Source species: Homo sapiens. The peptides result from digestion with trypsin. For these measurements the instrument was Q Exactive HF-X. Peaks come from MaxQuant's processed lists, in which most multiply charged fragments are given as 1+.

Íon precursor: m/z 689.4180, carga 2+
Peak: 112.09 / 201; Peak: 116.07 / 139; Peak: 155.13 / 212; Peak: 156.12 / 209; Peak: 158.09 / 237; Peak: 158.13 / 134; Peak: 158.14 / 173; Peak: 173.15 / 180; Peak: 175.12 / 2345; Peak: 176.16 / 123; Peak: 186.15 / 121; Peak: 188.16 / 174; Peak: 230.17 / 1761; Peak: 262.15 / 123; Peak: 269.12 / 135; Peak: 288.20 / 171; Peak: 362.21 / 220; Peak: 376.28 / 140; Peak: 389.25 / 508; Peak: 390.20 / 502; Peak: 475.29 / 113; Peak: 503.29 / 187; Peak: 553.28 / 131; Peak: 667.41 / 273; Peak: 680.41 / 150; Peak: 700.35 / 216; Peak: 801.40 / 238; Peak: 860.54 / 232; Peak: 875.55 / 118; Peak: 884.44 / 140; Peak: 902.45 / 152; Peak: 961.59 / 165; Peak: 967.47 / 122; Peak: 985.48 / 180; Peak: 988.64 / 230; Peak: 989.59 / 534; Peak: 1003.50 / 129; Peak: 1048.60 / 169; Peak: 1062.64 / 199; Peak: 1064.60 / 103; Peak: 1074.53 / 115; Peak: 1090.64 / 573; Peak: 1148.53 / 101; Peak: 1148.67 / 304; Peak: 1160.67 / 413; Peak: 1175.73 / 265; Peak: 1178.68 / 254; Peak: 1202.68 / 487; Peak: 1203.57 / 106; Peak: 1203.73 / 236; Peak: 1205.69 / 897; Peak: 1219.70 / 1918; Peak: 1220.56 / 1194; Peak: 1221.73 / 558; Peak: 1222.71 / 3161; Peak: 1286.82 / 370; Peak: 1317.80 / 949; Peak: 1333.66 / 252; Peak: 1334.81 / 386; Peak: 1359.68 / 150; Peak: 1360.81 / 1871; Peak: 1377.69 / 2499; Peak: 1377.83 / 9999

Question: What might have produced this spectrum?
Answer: (+229.16)-C(+57.02)IK(+229.16)ETLR
Match probability: 0.99

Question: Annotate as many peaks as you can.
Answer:
112.09	imm R-NH3
158.09	y1-NH3
175.12	y1
230.17	intact tag
288.20	y2
362.21	a1
389.25	y3
390.20	b1
475.29	a2
503.29	b2
680.41	prec-H2O(2+)
860.54	b3
875.55	y5
961.59	a4
988.64	y6
989.59	b4
1062.64	a5
1090.64	b5
1175.73	a6
1203.73	b6
1377.83	prec